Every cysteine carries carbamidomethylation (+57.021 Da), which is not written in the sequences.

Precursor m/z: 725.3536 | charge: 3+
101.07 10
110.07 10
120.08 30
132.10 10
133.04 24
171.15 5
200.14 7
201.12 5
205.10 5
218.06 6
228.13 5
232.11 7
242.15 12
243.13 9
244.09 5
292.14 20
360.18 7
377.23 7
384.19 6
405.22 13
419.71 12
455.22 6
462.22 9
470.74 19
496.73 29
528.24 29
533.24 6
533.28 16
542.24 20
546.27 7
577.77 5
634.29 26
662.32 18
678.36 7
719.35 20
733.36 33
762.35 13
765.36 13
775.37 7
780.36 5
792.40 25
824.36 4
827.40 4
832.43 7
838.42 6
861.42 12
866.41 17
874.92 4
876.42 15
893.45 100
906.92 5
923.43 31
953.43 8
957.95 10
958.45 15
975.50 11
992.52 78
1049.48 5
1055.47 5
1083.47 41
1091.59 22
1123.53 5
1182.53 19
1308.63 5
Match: PGHLQEGFGCVVTNRFDQL
Confidence in the match: almost certain
Runners-up: none in contention
Molecular formula: C95H144N28O29S; Mass error: +0.7 ppm; Intensity explained: 62%; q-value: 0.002; Protein match: SERPINE1 mRNA-binding protein 1 (SERBP1, Q8NC51); Location: 2-20; Organism: Homo sapiens; Observed mass: 2173.039 Da; Specificity: one end was not made by the enzyme; Order not fixed by the main ion series: P1-H3, R15-D17
Fragment ions:
101.07 10 imm Q
110.07 10 imm H
120.08 30 imm F
132.10 10 y(1)
133.04 24 imm C(cam)
171.15 5 ?
200.14 7 ?
201.12 5 int(VT)
205.10 5 int(GF)
218.06 6 int(GC)
228.13 5 ?
232.11 7 ?
242.15 12 y(2)-H2O
243.13 9 y(2)-NH3
244.09 5 int(DQ)
292.14 20 b(3)
360.18 7 b(7)^2
377.23 7 a(4)
384.19 6 ?
405.22 13 b(4)
419.71 12 ?
455.22 6 ?
462.22 9 b(9)^2
470.74 19 ?
496.73 29 ?
528.24 29 ?
533.24 6 int(NRFD)
533.28 16 b(5)
542.24 20 b(10)^2
546.27 7 ?
577.77 5 ?
634.29 26 ?
662.32 18 b(6)
678.36 7 y(5)
719.35 20 b(7)
733.36 33 ?
762.35 13 ?
765.36 13 ?
775.37 7 y(6)-NH3
780.36 5 ?
792.40 25 y(6)
824.36 4 ?
827.40 4 ?
832.43 7 ?
838.42 6 a(8)
861.42 12 ?
866.41 17 b(8)
874.92 4 ?
876.42 15 y(7)-NH3
893.45 100 y(7)
906.92 5 ?
923.43 31 b(9)
953.43 8 ?
957.95 10 b(17)^2
958.45 15 b(17)^2 iso1
975.50 11 y(8)-NH3
992.52 78 ?
1049.48 5 ?
1055.47 5 a(10)
1083.47 41 b(10)
1091.59 22 y(9)
1123.53 5 ?
1182.53 19 b(11)
1308.63 5 y(11)

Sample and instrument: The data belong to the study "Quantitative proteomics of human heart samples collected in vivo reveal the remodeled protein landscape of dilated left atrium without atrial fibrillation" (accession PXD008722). The analysed material came from Homo sapiens. Sample details: material: right atrium biopsy; clinical group: mitral valve regurgitation; fraction: 11. Digestion: trypsin. Instrument = Q Exactive; fragmentation = HCD.